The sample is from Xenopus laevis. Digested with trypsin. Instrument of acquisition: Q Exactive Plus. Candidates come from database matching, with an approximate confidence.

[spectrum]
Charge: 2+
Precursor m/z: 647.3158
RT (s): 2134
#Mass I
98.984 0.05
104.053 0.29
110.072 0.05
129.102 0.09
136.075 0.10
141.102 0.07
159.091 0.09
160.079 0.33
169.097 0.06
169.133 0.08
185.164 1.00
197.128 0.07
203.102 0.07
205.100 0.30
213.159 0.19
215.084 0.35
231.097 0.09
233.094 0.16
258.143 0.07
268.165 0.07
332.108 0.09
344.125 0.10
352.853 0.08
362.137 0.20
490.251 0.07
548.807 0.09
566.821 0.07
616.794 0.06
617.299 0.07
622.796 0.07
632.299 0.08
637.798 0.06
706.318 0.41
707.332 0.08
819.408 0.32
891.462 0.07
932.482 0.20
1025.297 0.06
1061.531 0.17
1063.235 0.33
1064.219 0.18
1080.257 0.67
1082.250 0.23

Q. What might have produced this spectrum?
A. MTELLSEDVEK
Estimated confidence: 0.99

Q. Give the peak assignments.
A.
490.251 → y4
706.318 → y6
819.408 → y7
932.482 → y8
1061.531 → y9
233.094 → b2
362.137 → b3
129.102 → y1-H2O
258.143 → y2-H2O
215.084 → b2-H2O
344.125 → b3-H2O
205.100 → a2
332.108 → int(SED)
104.053 → immonium M

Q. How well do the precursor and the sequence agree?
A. By calculation the m/z is 647.3158, which means an error of 0.0 ppm.

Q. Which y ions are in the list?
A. y4, y6, y7, y8 and y9.

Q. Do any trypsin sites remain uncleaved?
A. Missed sites: 0.

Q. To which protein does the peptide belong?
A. Tetratricopeptide repeat protein 37 (ttc37, Q6DFB8), residues 163 to 173 (not unique: other genes encoding it, 2).